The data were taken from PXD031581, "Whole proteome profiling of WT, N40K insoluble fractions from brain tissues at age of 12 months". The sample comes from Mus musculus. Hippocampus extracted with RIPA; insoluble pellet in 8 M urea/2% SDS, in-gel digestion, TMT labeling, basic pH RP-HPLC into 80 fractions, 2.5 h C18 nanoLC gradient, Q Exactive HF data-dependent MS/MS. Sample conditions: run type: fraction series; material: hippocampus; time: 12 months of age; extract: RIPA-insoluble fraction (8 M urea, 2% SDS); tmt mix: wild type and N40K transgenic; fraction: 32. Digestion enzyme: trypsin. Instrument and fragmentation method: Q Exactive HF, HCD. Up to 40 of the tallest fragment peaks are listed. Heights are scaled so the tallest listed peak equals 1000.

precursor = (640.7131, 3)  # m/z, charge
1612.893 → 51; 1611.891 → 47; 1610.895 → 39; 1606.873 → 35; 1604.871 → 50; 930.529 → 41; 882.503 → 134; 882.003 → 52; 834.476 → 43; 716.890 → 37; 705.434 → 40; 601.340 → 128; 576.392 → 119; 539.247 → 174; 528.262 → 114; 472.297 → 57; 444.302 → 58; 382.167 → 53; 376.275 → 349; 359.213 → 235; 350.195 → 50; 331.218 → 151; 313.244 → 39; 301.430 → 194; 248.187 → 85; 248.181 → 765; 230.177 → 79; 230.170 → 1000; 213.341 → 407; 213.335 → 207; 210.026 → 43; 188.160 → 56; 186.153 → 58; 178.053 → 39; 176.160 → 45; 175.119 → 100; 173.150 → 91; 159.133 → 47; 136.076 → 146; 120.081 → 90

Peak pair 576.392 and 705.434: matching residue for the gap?
They sit 129.042 apart, and that matches glutamate (E) (residue mass 129.043).

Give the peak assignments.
{"230.170": "tag ion", "331.218": "a(1)", "359.213": "b(1)", "376.275": "y(1)", "444.302": "a(2)", "472.297": "b(2)", "576.392": "y(3)", "601.340": "b(3)", "705.434": "y(4)", "834.476": "y(5)"}

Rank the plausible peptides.
[+229.1629]-ELEQK[+229.1629]EESIK[+229.1629] (prob. 0.99)